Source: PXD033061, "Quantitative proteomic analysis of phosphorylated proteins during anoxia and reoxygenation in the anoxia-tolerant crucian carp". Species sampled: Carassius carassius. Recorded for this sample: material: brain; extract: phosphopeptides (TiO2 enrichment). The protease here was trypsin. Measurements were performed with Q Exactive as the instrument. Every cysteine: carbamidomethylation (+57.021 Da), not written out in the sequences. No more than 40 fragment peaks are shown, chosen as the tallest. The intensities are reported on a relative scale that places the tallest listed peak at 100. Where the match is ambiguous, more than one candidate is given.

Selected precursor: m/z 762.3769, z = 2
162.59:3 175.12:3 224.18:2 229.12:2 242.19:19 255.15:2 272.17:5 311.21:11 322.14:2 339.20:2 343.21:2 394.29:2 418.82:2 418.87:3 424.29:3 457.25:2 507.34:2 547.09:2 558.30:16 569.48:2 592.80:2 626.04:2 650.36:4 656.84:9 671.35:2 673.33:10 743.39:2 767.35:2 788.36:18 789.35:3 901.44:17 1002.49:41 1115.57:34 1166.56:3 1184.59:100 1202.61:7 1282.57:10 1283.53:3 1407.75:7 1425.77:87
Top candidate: LKS[+79.9663]ITLDDTNAPR, probability 99%
Elemental formula: C61H107N18O25P; Monoisotopic mass: 1522.7392 Da; Bonds covered: 11 of 12; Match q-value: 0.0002; Precursor neutral mass: 1522.739 Da
Explained peaks:
175.12 → y1
224.18 → b2-H2O
229.12 → internal LD
242.19 → b2
255.15 → y2-NH3
272.17 → y2
311.21 → b3-H3PO4
343.21 → y3
424.29 → b4-H3PO4
457.25 → y4
558.30 → y5
592.80 → y11-H3PO4^2+
656.84 → y12-H3PO4^2+
673.33 → y6
788.36 → y7
901.44 → y8
1002.49 → y9
1115.57 → y10
1184.59 → y11-H3PO4
1282.57 → y11